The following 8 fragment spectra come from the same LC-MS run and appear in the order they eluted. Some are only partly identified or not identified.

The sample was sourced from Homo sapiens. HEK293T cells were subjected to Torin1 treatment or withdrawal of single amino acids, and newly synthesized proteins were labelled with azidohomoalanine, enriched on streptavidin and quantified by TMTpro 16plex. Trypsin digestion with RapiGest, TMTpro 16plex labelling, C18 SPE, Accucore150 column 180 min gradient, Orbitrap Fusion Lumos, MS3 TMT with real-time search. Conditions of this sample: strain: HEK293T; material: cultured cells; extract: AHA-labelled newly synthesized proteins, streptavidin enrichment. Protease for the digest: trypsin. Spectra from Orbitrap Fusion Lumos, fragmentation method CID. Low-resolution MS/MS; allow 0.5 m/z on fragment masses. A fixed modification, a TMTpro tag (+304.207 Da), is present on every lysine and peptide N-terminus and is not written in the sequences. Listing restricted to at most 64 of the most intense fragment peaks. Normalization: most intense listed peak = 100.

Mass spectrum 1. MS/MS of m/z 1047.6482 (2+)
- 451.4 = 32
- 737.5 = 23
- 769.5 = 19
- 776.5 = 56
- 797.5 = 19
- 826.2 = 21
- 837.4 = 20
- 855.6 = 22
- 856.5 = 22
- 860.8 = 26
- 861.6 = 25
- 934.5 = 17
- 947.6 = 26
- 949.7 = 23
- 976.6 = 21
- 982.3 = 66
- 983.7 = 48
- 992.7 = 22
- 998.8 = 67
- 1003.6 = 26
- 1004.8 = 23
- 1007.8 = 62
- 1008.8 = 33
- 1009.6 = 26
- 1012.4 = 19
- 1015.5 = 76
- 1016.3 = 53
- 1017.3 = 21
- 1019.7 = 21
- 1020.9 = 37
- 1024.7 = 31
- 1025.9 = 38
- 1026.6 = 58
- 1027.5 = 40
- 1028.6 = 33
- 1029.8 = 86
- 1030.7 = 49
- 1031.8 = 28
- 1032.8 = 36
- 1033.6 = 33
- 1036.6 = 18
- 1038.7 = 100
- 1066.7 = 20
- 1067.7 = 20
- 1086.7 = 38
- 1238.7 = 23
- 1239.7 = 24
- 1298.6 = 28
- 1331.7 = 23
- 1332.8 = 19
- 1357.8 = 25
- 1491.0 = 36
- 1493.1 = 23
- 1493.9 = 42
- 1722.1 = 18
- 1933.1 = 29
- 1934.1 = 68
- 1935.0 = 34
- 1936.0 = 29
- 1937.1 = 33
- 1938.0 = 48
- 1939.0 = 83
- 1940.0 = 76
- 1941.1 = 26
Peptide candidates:
#1 KQYPISLVLAPTR	90%
Chemical formula: C85[13C]14H166N20[15N]4O24; Monoisotopic mass: 2093.2858 Da; Precursor error: -1.9 ppm; Backbone bonds with an ion: 6 of 12; Residues whose order the peaks leave open: Q2-Y3, P4-I5, L7-L9, P11-R13
Fragment annotation: 737.5 b(1) | 769.5 y(7) | 826.2 b(9)++ | 837.4 a(2) | 856.5 y(8) | 1038.7 prec-H2O++ | 1066.7 y(10) | 1238.7 b(5) | 1357.8 y(12) | 1722.1 b(10)

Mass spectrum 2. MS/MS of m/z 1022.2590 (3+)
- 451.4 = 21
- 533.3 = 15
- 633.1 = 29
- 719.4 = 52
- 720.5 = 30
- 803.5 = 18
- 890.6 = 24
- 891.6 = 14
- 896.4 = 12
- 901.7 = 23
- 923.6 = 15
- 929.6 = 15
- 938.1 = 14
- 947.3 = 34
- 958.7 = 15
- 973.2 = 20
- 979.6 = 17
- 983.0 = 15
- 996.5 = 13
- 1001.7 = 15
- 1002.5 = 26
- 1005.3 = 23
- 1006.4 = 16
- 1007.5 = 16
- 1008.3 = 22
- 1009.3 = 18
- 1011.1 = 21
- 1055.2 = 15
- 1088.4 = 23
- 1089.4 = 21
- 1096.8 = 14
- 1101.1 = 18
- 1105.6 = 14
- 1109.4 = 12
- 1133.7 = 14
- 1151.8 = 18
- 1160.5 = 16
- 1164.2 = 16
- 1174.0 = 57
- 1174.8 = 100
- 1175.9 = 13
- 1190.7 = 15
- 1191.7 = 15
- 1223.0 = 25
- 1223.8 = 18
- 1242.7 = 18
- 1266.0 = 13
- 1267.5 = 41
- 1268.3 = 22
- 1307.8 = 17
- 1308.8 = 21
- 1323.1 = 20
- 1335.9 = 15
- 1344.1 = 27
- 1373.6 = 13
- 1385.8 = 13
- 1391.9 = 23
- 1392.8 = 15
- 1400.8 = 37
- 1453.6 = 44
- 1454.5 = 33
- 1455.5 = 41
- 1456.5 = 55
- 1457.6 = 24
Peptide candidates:
#1 VEPFLPGHYEVLDLKPNGK	90%
Chemical formula: C125[13C]21H229N27[15N]6O37; Monoisotopic mass: 3063.7579 Da; Precursor error: -0.9 ppm; Backbone bonds with an ion: 7 of 18; Residues whose order the peaks leave open: V1-E2, P3-L5, P6-G7, H8-D13, P16-G18
Fragment annotation: 451.4 y(1) | 533.3 b(2) | 633.1 y(6)++ | 719.4 y(4) | 720.5 y(4) 13C | 890.6 b(5) | 891.6 b(5) 13C | 1011.1 y(12)++ | 1088.4 y(14)++ | 1133.7 y(5)-H2O | 1151.8 y(5) | 1174.0 b(15)++ | 1307.8 b(18)++

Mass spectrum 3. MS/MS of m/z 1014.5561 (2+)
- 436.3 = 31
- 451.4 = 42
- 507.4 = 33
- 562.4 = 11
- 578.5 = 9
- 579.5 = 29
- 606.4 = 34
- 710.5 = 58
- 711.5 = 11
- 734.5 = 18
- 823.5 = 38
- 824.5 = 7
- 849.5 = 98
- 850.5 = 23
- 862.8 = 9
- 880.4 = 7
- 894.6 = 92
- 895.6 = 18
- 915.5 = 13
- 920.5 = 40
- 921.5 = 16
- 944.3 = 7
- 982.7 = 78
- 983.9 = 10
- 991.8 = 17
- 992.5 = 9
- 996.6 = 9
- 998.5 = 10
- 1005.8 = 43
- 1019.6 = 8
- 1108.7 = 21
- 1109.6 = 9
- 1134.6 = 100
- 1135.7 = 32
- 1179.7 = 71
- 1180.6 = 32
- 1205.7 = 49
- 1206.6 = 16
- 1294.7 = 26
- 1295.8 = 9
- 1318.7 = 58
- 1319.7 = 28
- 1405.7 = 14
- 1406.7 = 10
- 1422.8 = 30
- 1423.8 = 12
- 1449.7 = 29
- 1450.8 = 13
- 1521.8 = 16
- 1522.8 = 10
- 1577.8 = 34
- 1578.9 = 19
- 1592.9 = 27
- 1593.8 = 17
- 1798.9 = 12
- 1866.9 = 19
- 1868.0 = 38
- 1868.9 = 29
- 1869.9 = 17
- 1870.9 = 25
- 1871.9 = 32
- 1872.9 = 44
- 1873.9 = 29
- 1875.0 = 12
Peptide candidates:
#1 MAVQDAVDALMQK	99%
Chemical formula: C75[13C]14H152N18[15N]4O26S2; Monoisotopic mass: 2027.1041 Da; Precursor error: -3.2 ppm; Backbone bonds with an ion: 12 of 12; Residues whose order the peaks leave open: none
Fragment annotation: 436.3 b(1) | 451.4 y(1) | 507.4 b(2) | 562.4 y(2)-NH3 | 578.5 a(3) | 579.5 y(2) | 606.4 b(3) | 710.5 y(3) | 711.5 y(3) 13C | 734.5 b(4) | 823.5 y(4) | 824.5 y(4) 13C | 849.5 b(5) | 850.5 b(5) 13C | 894.6 y(5) | 895.6 y(5) 13C | 920.5 b(6) | 921.5 b(6) 13C | 1005.8 prec-H2O++ | 1019.6 b(7) | 1108.7 y(7) | 1109.6 y(7) 13C | 1134.6 b(8) | 1135.7 b(8) 13C | 1179.7 y(8) | 1180.6 y(8) 13C | 1205.7 b(9) | 1206.6 b(9) 13C | 1294.7 y(9) | 1295.8 y(9) 13C | 1318.7 b(10) | 1319.7 b(10) 13C | 1405.7 y(10)-NH3 | 1406.7 y(10)-NH3 13C | 1422.8 y(10) | 1423.8 y(10) 13C | 1449.7 b(11) | 1450.8 b(11) 13C | 1521.8 y(11) | 1522.8 y(11) 13C | 1577.8 b(12) | 1578.9 b(12) 13C | 1592.9 y(12) | 1593.8 y(12) 13C

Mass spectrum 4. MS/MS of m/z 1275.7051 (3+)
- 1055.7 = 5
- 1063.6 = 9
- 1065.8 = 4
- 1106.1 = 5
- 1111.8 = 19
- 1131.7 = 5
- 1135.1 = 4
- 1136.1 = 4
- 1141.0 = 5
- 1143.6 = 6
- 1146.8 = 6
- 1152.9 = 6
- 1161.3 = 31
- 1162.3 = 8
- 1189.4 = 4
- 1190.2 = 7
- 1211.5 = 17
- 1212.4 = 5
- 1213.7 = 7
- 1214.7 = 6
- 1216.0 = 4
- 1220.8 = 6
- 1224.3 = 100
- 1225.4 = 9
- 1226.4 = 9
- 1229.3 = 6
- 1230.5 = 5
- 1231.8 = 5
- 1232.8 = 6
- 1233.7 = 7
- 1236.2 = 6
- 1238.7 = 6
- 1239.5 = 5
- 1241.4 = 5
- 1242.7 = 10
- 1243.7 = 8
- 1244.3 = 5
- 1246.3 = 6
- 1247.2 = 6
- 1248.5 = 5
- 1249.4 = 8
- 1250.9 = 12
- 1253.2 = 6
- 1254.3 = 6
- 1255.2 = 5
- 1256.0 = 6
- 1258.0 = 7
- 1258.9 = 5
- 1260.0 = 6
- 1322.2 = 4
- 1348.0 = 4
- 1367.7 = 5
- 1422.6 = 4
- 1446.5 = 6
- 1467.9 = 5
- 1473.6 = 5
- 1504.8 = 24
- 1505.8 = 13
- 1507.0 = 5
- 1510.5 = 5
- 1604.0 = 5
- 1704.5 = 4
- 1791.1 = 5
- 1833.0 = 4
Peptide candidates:
#1 NPTDKPVIGISTYNIVPFEAGQYFNK	60%
Fragment annotation: 1111.8 b(15)++ | 1131.7 y(7) | 1161.3 b(16)++ | 1224.3 y(19)-H2O++ | 1242.7 y(8)-H2O | 1504.8 y(10) | 1505.8 y(10) 13C | 1604.0 y(11)

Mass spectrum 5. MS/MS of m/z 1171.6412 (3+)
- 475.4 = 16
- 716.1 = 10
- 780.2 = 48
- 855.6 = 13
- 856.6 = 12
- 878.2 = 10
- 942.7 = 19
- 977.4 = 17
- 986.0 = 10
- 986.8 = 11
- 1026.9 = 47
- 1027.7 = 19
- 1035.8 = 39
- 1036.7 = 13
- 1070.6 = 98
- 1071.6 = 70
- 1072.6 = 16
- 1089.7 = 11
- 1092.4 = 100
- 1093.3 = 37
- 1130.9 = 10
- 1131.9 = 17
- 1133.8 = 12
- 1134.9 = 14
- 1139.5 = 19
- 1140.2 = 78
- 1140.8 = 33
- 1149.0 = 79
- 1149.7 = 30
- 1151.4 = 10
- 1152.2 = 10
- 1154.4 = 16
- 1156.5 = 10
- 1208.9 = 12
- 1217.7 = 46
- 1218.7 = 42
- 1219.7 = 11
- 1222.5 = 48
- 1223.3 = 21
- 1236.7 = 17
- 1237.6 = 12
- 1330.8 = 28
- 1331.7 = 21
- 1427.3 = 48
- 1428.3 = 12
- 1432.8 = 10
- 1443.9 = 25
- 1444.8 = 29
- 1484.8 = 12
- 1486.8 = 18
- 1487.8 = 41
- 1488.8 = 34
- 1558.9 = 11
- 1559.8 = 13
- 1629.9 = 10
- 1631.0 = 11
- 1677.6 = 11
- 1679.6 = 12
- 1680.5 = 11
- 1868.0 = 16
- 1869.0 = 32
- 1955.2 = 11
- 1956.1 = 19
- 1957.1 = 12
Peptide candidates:
#1 TSESVLSVEHGQPVESVLLFPSGGLLVSAGGR	90%
Chemical formula: C149[13C]7H255N39[15N]2O50; Monoisotopic mass: 3511.8847 Da; Precursor error: +4.9 ppm; Backbone bonds with an ion: 10 of 31; Residues whose order the peaks leave open: T1-E9, H10-G11, P13-V14, P21-R32
Fragment annotation: 475.4 b(2)-H2O | 716.1 b(11)++ | 780.2 b(12)++ | 878.2 b(14)++ | 942.7 b(15)++ | 986.0 b(16)++ | 1035.8 b(17)++ | 1070.6 y(12) | 1071.6 y(12) 13C | 1089.7 b(8)-H2O | 1092.4 b(18)++ | 1139.5 y(23)++ or b(19)-H2O++ | 1149.0 b(19)++ | 1217.7 y(13) | 1218.7 y(13) 13C | 1222.5 b(20)++ | 1236.7 b(9) | 1237.6 b(9) 13C | 1330.8 y(14) | 1331.7 y(14) 13C | 1443.9 y(15) | 1558.9 b(12) | 1559.8 b(12) 13C | 1629.9 y(17) | 1631.0 y(17) 13C | 1955.2 y(20)

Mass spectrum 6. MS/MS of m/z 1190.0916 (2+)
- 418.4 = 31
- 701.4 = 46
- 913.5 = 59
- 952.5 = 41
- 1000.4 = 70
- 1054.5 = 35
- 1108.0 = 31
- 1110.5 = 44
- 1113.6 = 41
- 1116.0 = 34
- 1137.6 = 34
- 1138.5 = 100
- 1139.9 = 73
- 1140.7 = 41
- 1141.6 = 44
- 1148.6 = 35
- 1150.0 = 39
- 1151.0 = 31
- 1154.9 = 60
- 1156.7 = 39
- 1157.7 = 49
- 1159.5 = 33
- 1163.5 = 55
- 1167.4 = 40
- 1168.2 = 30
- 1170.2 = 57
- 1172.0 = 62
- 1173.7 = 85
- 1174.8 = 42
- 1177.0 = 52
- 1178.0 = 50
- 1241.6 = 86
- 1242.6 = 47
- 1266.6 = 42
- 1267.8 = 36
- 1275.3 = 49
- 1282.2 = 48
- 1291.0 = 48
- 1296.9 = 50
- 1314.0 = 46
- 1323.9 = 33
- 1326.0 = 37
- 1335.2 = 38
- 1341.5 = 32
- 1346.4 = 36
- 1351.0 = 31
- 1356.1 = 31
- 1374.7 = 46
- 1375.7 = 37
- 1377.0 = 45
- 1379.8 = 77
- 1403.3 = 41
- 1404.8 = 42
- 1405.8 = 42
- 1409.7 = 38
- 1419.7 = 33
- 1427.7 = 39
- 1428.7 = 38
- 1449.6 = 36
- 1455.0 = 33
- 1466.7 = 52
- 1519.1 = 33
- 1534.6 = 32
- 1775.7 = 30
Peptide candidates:
#1 LWSNFWGALSPDEYYAR	99%
Chemical formula: C107[13C]7H156N24[15N]2O30; Monoisotopic mass: 2378.1656 Da; Precursor error: +1.3 ppm; Backbone bonds with an ion: 8 of 16; Residues whose order the peaks leave open: S3-F5, G7-A8, P11-D12, E13-R17
Fragment annotation: 418.4 b(1) | 701.4 y(5) | 913.5 y(7) | 952.5 b(5) | 1000.4 y(8) | 1113.6 y(9) | 1138.5 b(6) | 1241.6 y(11) | 1242.6 y(11) 13C | 1266.6 b(8) | 1267.8 b(8) 13C | 1379.8 b(9) | 1427.7 y(12) | 1428.7 y(12) 13C | 1466.7 b(10) | 1775.7 y(15)

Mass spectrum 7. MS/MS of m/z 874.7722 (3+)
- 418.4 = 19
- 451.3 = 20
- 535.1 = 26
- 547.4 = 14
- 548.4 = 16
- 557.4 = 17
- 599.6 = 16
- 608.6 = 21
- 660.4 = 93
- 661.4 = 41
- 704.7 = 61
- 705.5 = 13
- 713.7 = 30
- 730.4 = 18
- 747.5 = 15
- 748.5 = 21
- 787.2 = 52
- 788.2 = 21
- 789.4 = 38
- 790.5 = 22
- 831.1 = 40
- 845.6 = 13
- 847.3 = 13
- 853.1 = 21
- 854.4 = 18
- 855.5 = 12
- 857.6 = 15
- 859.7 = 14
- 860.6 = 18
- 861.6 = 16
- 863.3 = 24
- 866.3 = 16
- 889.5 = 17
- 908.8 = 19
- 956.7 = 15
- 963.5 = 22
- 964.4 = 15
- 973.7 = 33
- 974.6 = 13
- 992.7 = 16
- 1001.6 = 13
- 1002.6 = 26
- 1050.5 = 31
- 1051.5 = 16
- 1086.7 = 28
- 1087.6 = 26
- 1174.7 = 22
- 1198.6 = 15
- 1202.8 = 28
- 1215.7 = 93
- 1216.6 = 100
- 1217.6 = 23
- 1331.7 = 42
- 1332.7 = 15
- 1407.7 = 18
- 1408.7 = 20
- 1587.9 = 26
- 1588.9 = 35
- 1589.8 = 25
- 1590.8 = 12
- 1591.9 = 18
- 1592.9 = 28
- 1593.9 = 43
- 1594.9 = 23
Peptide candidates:
#1 FFSWTLEPIFSSSEPTSEAR	90%
Chemical formula: C115[13C]7H177N25[15N]2O37; Monoisotopic mass: 2621.2974 Da; Precursor error: -1.0 ppm; Backbone bonds with an ion: 7 of 19; Residues whose order the peaks leave open: F1-L6, P8-I9, P15-R20
Fragment annotation: 599.6 y(11)++ | 660.4 y(6) | 661.4 y(6) 13C | 704.7 y(13)++ | 787.2 b(10)++ | 789.4 y(7) | 790.5 y(7) 13C | 963.5 y(9) | 964.4 y(9) 13C | 1050.5 y(10) | 1051.5 y(10) 13C | 1086.7 b(6) | 1215.7 b(7) | 1407.7 y(13)

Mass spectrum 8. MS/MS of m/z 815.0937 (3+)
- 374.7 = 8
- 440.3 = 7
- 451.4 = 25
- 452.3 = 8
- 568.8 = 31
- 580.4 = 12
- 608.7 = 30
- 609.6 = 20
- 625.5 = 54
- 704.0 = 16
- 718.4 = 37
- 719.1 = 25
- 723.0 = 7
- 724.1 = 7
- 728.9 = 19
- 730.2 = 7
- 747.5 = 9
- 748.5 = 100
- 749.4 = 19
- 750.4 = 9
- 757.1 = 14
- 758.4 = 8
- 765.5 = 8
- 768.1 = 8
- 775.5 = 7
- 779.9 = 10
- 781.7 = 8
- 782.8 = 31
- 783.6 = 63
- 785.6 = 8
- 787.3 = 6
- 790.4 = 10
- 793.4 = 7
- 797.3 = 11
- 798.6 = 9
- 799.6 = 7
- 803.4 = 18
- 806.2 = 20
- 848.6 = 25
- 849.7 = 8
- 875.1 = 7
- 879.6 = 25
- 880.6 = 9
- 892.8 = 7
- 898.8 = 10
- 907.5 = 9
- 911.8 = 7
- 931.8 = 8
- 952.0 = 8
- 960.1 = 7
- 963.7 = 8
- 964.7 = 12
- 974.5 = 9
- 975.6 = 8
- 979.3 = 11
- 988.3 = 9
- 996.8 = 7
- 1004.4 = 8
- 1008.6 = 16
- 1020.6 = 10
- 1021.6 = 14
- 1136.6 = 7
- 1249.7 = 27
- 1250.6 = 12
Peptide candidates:
#1 GMWASLDALWEMPAEK	99%
Chemical formula: C99[13C]14H173N21[15N]4O30S2; Monoisotopic mass: 2442.2573 Da; Precursor error: +0.8 ppm; Backbone bonds with an ion: 8 of 15; Residues whose order the peaks leave open: G1-L6, D7-A8, P13-A14
Fragment annotation: 374.7 y(4)++ | 440.3 y(5)++ | 451.4 y(1) | 452.3 y(1) 13C | 568.8 b(8)++ | 580.4 y(2) | 625.5 b(9)++ | 718.4 b(10)++ | 747.5 y(10)++ | 748.5 y(4) | 749.4 y(4) 13C | 782.8 b(11)++ | 848.6 b(12)++ | 879.6 y(5) | 880.6 y(5) 13C | 1008.6 y(6) | 1136.6 b(8) | 1249.7 b(9) | 1250.6 b(9) 13C